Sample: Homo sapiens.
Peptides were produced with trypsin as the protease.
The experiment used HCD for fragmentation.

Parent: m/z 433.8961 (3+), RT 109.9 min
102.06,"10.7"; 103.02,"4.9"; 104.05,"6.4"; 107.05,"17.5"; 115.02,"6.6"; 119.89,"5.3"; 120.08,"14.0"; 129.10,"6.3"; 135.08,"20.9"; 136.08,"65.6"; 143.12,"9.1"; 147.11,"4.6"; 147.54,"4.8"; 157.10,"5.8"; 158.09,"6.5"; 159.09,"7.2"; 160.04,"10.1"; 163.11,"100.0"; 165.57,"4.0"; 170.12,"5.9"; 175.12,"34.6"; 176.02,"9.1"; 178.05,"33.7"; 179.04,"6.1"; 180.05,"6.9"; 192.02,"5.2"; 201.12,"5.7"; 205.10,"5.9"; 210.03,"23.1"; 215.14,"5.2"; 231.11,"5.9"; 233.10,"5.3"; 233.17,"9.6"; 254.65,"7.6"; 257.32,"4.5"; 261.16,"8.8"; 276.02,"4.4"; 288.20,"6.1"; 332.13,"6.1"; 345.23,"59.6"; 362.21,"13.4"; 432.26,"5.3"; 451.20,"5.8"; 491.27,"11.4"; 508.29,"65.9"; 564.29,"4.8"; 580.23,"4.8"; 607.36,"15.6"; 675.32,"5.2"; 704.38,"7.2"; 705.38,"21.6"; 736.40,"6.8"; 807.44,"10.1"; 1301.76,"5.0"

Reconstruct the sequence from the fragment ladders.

The precursor sits at m/z 433.8961 with charge 3+, so the neutral mass is 1298.666 Da.

The y series goes from the C-terminus, and its starting value is water plus a proton (19.018):
y1 175.12: +156.10 = R
y2 288.20: +113.08 = L/I
y3 345.23: +57.03 = G
y4 508.29: +163.06 = Y
y5 607.36: +99.07 = V
y6 736.40: +129.04 = E
y7 807.44: +71.04 = A
From the end of the y ladder to the whole peptide (MH+): 492.23 = an unresolved gap

The b series goes from the N-terminus, and its starting value is a proton (1.007):
b2 261.16: +260.15 = a gap that fits F + L/I (order open)
b3 362.21: +101.05 = T
b5 564.29: +202.08 = a gap that fits A + M, or T + T (order open)

Joining the ladders at b 362.21 and y 807.44: 131.03 = M

Combined: {260.15}TMAEVYGLR. These steps give only the mass of each gap. Leu and Ile weigh the same, so both are written L.

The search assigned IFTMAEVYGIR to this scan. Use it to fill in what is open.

Gap 260.15 -> IF (260.152)
Total: 1298.669 Da calculated, 1298.666 Da from the precursor.

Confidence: 0.99
Labelled peaks: y1+ 175.12, y2+ 288.20, y3+ 345.23, y4+ 508.29, y4++ 254.65, y5+ 607.36, y6+ 736.40, y7+ 807.44, b2+ 261.16, b3+ 362.21, b5+ 564.29, y1-NH3+ 158.09, y4-NH3+ 491.27, b6-H2O+ 675.32, a2+ 233.17, int. TM-CO 205.10, int. TM 233.10, int. MAE 332.13, int. FTMA 451.20, immonium E 102.06, immonium M 104.05, immonium F 120.08, immonium Y 136.08